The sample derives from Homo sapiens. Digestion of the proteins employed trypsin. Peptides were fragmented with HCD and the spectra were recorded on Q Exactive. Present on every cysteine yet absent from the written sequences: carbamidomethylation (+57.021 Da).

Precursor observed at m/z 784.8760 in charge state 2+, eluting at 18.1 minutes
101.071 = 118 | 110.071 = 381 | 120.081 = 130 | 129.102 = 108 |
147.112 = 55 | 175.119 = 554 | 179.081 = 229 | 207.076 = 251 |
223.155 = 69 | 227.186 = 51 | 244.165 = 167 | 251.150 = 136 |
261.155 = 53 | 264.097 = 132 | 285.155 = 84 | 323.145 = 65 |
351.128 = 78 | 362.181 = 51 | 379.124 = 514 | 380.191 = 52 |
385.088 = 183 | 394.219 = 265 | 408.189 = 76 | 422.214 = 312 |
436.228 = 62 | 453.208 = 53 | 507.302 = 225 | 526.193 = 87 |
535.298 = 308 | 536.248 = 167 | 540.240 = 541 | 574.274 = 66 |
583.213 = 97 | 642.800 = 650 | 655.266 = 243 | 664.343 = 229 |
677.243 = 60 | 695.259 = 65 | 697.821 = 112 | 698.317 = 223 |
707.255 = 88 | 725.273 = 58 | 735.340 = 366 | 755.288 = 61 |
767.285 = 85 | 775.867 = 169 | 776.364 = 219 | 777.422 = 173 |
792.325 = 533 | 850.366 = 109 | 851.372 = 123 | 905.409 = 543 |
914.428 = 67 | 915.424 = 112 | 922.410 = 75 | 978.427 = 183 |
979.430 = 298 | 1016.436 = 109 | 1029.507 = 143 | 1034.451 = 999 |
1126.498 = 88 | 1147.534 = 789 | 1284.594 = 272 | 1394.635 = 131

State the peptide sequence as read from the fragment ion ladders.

The neutral mass calculated from the precursor m/z 784.8760 and charge 2+ is 1567.737 Da.

Starting from water plus a proton (19.018), the y series reads from the C-terminus:
y1 175.119: +156.101 = R
y3 453.208: +278.089 = a gap that could be D + Y, or F + M, or M + M(+15.99)
y4 540.240: +87.032 = S
y5 655.266: +115.026 = D
y6 792.325: +137.059 = H
y7 905.409: +113.084 = L/I
y8 1034.451: +129.042 = perhaps E
y9 1147.534: +113.083 = L/I
y10 1284.594: +137.060 = H
How far from the last y ion to MH+? 284.15 = a gap that could be Q + R

b ladder as read from the N-terminus, with a proton (1.007) as the base:
b? 285.155: +284.148 = a gap that could be Q + R
b? 422.214: +137.059 = H
b? 535.298: +113.084 = L/I
b? 664.343: +129.045 = perhaps E
b? 777.422: +113.079 = L/I
b? 1029.507: +252.085 = a gap that could be D + H
b? 1394.635: +365.128 = a gap, not read here
(MH+ - H2O) less the final b ion: 156.10 = R

Result: [284.148]HL[129.045]LHDS[278.089]R, incomplete where a mass is shown. I and L are not distinguished.

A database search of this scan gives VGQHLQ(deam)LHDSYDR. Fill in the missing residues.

Gap 284.148 -> VGQ (284.148)
Gap 129.045 -> Q(deam) (129.043)
Gap 278.089 -> YD (278.090)
Total: 1567.738 Da calculated, 1567.737 Da from the precursor.

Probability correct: 0.99
Ion assignments: 175.119 y1, 453.208 y3, 540.240 y4, 655.266 y5, 792.325 y6, 905.409 y7, 1034.451 y8, 1147.534 y9, 574.274 y9^2, 1284.594 y10, 642.800 y10^2, 735.340 y12^2, 285.155 b3, 422.214 b4, 535.298 b5, 664.343 b6, 777.422 b7, 1029.507 b9, 1394.635 b12, 697.821 b12^2, 1016.436 y8-18, 698.317 y11-17^2, 129.102 a2, 394.219 a4, 507.302 a5, 775.867 parent-18^2, 776.364 parent-17^2, 223.155 int(HL-28), 251.150 int(HL), 323.145 int(GQH), 380.191 int(HLQ(deam)), 436.228 int(GQHL), 101.071 Imm-Q, 110.071 Imm-H